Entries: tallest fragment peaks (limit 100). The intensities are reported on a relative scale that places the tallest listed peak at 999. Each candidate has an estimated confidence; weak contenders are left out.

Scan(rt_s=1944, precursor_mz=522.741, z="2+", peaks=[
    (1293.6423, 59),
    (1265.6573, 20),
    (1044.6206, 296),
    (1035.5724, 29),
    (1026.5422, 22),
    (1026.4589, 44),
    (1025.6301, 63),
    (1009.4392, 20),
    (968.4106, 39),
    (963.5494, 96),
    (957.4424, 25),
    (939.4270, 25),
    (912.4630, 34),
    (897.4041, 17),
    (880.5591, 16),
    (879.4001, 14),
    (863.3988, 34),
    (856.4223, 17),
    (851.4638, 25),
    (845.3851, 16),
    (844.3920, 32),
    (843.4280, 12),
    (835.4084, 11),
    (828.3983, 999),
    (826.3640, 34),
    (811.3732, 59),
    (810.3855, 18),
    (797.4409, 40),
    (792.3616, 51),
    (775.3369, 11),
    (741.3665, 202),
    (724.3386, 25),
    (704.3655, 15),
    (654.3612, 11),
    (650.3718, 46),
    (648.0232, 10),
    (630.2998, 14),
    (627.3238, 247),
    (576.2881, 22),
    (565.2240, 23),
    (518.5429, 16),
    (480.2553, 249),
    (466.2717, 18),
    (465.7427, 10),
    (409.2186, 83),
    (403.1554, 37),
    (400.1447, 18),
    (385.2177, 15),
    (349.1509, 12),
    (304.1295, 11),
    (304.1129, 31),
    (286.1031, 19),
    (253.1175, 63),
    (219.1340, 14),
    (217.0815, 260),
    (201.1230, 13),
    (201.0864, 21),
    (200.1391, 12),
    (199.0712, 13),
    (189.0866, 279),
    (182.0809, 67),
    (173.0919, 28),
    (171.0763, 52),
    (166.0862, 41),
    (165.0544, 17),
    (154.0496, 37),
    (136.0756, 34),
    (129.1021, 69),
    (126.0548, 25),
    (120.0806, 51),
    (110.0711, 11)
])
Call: SESNFARAY
Confidence: high
Modifications: none
Chemical formula: C45H65N13O16
Cleavages seen: 8 of 8
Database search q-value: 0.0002
Taxon: Homo sapiens
Neutral mass: 1043.467 Da
Marked peaks:
y1 182.0809
y2 253.1175
y3 409.2186
y4 480.2553
y5 627.3238
y6 741.3665
y7 828.3983
y8 957.4424
b2 217.0815
b3 304.1129
b5 565.2240
b7 792.3616
b8 863.3988
y6-NH3 724.3386
y7-H2O 810.3855
y7-NH3 811.3732
y8-H2O 939.4270
b2-H2O 199.0712
b3-H2O 286.1031
b4-H2O 400.1447
b7-NH3 775.3369
b8-H2O 845.3851
a2 189.0866
a8 835.4084
internal SNF 349.1509
imm(F) 120.0806
imm(Y) 136.0756

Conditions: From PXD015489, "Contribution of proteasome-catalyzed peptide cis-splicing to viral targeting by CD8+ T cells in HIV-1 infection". Sample origin: Homo sapiens. Digestion: none; peptides measured without protease treatment. Measured on Orbitrap Fusion Lumos.